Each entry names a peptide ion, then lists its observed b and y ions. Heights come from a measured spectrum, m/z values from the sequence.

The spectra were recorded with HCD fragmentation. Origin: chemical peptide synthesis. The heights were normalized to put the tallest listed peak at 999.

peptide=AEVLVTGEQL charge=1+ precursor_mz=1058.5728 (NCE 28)
201.087 : 140 b2
260.160 : 220 y2
300.155 : 869 b3
389.203 : 40 y3
413.239 : 999 b4
446.225 : 50 y4
512.308 : 470 b5
547.272 : 519 y5
613.356 : 260 b6
646.341 : 210 y6
670.377 : 120 b7
759.425 : 70 y7
799.420 : 220 b8
858.493 : 20 y8
927.478 : 80 b9

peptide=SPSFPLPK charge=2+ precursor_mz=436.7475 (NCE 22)
147.113 : 110 y1
185.092 : 490 b2
244.166 : 400 y2
272.124 : 200 b3
344.705 : 50 y6++
357.250 : 20 y3
393.231 : 999 y7++
419.193 : 190 b4
454.302 : 729 y4
516.245 : 10 b5
601.371 : 270 y5
629.329 : 110 b6
688.403 : 869 y6
726.382 : 40 b7
785.456 : 50 y7

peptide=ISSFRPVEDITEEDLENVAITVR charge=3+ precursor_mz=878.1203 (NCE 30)
175.119 : 390 y1
201.123 : 250 b2
274.187 : 90 y2
375.235 : 789 y3
488.319 : 549 y4
516.261 : 190 b9++
559.356 : 999 y5
591.325 : 220 b5
623.327 : 220 b11++
658.425 : 280 y6
752.370 : 50 b13++
772.468 : 839 y7
787.446 : 90 b7
809.883 : 330 b14++
901.510 : 939 y8
916.489 : 190 b8
930.947 : 80 b16++
1014.594 : 310 y9
1031.516 : 599 b9
1037.502 : 210 b18++
1129.621 : 470 y10
1144.600 : 509 b10
1245.647 : 250 b11
1258.664 : 210 y11
1374.690 : 160 b12
1387.706 : 150 y12
1488.754 : 60 y13
1503.733 : 80 b13
1618.760 : 70 b14

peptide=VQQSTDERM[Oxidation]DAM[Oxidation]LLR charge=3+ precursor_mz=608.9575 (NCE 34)
175.119 : 450 y1
228.134 : 999 b2
288.203 : 98 y2
310.183 : 20 y5++
356.193 : 118 b3
401.287 : 98 y3
519.265 : 118 y8++
544.273 : 59 b5
548.323 : 78 y4
583.786 : 588 y9++
619.360 : 274 y5
641.300 : 157 y10++
659.299 : 20 b6
691.824 : 196 y11++
734.387 : 59 y6
799.369 : 920 y13++
863.398 : 98 y14++
881.422 : 39 y7

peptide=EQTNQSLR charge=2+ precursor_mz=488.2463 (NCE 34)
175.119 : 559 y1
288.203 : 270 y2
375.235 : 470 y3
503.294 : 370 y4
617.337 : 490 y5
718.384 : 999 y6